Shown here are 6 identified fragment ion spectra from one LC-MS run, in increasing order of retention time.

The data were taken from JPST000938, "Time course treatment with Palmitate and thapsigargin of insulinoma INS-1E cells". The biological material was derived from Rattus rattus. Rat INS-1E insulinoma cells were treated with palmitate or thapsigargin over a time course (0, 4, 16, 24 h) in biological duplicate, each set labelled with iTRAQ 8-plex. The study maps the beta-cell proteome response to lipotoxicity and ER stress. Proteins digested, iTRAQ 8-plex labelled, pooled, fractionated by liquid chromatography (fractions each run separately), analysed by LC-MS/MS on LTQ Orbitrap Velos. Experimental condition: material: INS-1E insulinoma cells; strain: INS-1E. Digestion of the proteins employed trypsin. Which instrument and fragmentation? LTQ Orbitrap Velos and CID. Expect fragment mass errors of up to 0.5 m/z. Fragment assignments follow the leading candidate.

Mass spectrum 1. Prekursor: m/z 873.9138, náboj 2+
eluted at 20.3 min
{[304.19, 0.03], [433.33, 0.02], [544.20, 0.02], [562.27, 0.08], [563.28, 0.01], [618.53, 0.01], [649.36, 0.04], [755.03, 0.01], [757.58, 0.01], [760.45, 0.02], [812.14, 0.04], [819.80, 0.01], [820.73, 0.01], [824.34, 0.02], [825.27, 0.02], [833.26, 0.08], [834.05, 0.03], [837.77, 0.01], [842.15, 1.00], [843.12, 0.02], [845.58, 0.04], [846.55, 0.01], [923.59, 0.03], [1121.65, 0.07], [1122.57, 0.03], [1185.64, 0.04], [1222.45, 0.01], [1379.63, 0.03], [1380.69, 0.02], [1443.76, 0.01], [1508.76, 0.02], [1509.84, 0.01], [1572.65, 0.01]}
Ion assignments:
y2: 304.19
y4: 562.27
b5: 923.59
b7: 1185.64
b9: 1443.76
y4+i: 563.28
Peptide call: [+304.2054]-RVSFEM[+15.9949]DEEER, 0.90
Modifications: an iTRAQ 8-plex tag on the N-terminus and oxidation on M6
Formula: C65[13C]7H115N20[15N]O27S
Matched intensity: 11%
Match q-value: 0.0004
Order not fixed by the main ion series: R1-E5, M6-D7, E10-R11

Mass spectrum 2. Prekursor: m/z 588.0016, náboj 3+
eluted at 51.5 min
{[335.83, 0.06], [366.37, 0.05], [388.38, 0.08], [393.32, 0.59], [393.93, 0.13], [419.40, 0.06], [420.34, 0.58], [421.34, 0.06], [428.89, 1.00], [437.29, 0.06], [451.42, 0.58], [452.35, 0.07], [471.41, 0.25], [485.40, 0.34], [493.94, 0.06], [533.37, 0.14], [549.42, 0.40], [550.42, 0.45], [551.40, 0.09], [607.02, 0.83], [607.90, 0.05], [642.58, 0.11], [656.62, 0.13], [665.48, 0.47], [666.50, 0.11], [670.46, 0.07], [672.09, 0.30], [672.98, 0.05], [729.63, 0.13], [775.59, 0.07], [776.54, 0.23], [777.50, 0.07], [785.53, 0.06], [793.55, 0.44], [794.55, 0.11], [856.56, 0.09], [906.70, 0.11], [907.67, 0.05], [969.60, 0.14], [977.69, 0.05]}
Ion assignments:
y1: 451.42
y2: 550.42
y3: 665.48
y4: 793.55
y5: 906.70
y6: 977.69
y9^2: 672.09
b1: 420.34
b2: 533.37
b3: 670.46
b3^2: 335.83
b4: 785.53
b4^2: 393.32
b5: 856.56
b5^2: 428.89
b6: 969.60
b6^2: 485.40
b7^2: 549.42
b8^2: 607.02
b9^2: 656.62
y4-H2O: 775.59
y4-NH3: 776.54
b1+i: 421.34
y1+i: 452.35
y2+i: 551.40
y3+i: 666.50
y4-NH3+i: 777.50
y4+i: 794.55
y5+i: 907.67
Peptide call: [+304.2054]-DLHDAIQDVK[+304.2054], 0.99
Modifications: an iTRAQ 8-plex tag on the N-terminus and an iTRAQ 8-plex tag on K10
Formula: C63[13C]14H128N20[15N]2O24
Matched intensity: 88%
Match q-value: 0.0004
Order not fixed by the main ion series: none

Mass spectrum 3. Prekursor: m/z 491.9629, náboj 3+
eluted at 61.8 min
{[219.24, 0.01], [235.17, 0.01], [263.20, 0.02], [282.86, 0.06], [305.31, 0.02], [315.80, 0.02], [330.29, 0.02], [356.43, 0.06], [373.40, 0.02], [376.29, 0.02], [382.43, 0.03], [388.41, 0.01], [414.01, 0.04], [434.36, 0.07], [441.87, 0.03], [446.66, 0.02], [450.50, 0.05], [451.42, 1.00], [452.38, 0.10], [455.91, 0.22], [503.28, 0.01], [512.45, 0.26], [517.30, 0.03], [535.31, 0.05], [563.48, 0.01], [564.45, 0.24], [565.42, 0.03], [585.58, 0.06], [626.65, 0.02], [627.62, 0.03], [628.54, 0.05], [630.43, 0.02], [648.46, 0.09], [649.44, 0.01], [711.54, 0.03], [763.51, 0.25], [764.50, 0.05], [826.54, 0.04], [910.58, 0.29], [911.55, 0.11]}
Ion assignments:
y1: 451.42
y2: 564.45
y2^2: 282.86
y3: 711.54
y3^2: 356.43
y4: 826.54
y4^2: 414.01
b2: 535.31
b3: 648.46
b4: 763.51
b4^2: 382.43
b5: 910.58
b5^2: 455.91
b2-H2O: 517.30
b4-H2O^2: 373.40
y1+i: 452.38
y2+i: 565.42
b3+i: 649.44
b4+i: 764.50
b5+i: 911.55
Peptide call: [+304.2054]-ETIDFLK[+304.2054], 0.99
Modifications: an iTRAQ 8-plex tag on the N-terminus and an iTRAQ 8-plex tag on K7
Formula: C54[13C]14H112N14[15N]2O19
Matched intensity: 78%
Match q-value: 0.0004
Order not fixed by the main ion series: E1-T2

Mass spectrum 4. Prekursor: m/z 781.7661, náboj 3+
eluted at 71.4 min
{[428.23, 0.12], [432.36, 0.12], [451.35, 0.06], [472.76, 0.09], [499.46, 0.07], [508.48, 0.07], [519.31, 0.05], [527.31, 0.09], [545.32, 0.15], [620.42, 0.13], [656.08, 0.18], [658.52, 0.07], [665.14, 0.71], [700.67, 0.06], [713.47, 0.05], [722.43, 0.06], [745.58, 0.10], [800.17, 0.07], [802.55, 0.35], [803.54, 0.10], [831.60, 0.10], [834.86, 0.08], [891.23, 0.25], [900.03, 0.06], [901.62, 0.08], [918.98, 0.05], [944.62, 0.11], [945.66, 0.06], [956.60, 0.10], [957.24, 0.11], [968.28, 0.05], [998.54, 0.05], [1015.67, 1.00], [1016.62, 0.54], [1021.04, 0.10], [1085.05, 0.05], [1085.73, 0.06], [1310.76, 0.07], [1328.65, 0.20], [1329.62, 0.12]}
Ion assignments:
y3: 432.36
y4: 545.32
y5: 658.52
y6: 745.58
y7: 802.55
y8: 901.62
y8^2: 451.35
y12: 1328.65
y12^2: 665.14
y13^2: 700.67
b2: 519.31
b3: 620.42
b5: 831.60
b6: 944.62
b7: 1015.67
b13^2: 800.17
b15^2: 900.03
b16^2: 956.60
b17^2: 1021.04
b18^2: 1085.05
y4-H2O: 527.31
b15-H2O^2: 891.23
y7+i: 803.54
b6+i: 945.66
y12+i: 1329.62
Peptide call: [+304.2054]-TLTPNLAPSQDVGSLLQER, 0.99
Modifications: an iTRAQ 8-plex tag on the N-terminus
Formula: C94[13C]7H171N28[15N]O34
Matched intensity: 72%
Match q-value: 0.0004
Order not fixed by the main ion series: T1-L2, P4-N5, P8-D11

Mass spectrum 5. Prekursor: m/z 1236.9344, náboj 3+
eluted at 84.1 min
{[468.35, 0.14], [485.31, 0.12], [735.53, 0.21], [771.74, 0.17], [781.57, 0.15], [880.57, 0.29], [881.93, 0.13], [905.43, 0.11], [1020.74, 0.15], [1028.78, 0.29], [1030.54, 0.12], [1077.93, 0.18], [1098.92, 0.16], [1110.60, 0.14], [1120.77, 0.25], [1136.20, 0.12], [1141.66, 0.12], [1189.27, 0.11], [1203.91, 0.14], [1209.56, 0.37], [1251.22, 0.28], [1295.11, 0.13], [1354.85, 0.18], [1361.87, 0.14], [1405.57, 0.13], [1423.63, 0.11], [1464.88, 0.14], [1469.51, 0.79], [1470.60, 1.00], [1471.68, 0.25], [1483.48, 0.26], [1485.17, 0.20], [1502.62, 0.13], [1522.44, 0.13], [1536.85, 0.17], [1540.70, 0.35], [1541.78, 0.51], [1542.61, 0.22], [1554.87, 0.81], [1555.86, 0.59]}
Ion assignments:
y3: 485.31
y7: 905.43
y10: 1209.56
y12: 1469.51
y12^2: 735.53
y13: 1540.70
y18^2: 1077.93
y27^2: 1464.88
b1: 468.35
b4: 781.57
b5: 880.57
b13: 1554.87
b17^2: 1028.78
b19^2: 1120.77
b13-H2O: 1536.85
b7-H2O or y17-H2O^2: 1020.74
b13+i: 1555.86
Peptide call: [+304.2054]-YTIVVSATASDAAPLQYLAPYSGC[+57.0215]SM[+15.9949]GEYFR, 0.90
Modifications: an iTRAQ 8-plex tag on the N-terminus, carbamidomethylation on C24 and oxidation on M26
Formula: C159[13C]7H250N39[15N]O52S2
Matched intensity: 51%
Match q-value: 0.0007
Order not fixed by the main ion series: T2-V4, S6-A13, P14-Y17, P20-Y21, S22-C24, S25-E28, Y29-R31

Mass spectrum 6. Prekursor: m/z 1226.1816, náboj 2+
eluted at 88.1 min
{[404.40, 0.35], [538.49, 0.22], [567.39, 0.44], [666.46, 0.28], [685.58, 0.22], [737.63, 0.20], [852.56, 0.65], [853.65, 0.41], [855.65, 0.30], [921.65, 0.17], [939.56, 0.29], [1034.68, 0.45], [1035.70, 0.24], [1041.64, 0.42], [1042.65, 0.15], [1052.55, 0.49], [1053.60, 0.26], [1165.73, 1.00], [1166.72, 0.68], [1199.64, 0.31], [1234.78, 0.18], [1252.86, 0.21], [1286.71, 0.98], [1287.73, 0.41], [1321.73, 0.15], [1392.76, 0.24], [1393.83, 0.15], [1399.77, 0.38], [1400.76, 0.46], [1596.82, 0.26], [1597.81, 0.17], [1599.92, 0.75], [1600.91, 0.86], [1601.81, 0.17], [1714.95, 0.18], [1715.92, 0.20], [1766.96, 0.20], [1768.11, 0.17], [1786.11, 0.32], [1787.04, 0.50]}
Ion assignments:
y2: 538.49
y3: 685.58
y5: 855.65
y7: 1041.64
y9: 1199.64
y10: 1286.71
y11: 1399.77
y13: 1599.92
y14: 1714.95
y15: 1786.11
b1: 404.40
b2: 567.39
b3: 666.46
b4: 737.63
b5: 852.56
b6: 939.56
b7: 1052.55
b8: 1165.73
b9: 1252.86
b13: 1596.82
b15: 1766.96
b6-H2O: 921.65
b7-H2O: 1034.68
b9-H2O: 1234.78
b10-H2O: 1321.73
b11-H2O: 1392.76
b5+i: 853.65
b7-H2O+i: 1035.70
y7+i: 1042.65
b7+i: 1053.60
b8+i: 1166.72
y10+i: 1287.73
b11-H2O+i: 1393.83
b13+i: 1597.81
y13+i: 1600.91
y14+i: 1715.92
b15+i: 1768.11
Peptide call: [+304.2054]-VYVADSLISSAGEGLFSK[+304.2054], 0.99
Modifications: an iTRAQ 8-plex tag on the N-terminus and an iTRAQ 8-plex tag on K18
Formula: C97[13C]14H179N25[15N]2O34
Matched intensity: 92%
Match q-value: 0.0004
Order not fixed by the main ion series: S10-A11, G12-E13, G14-L15, S17-K18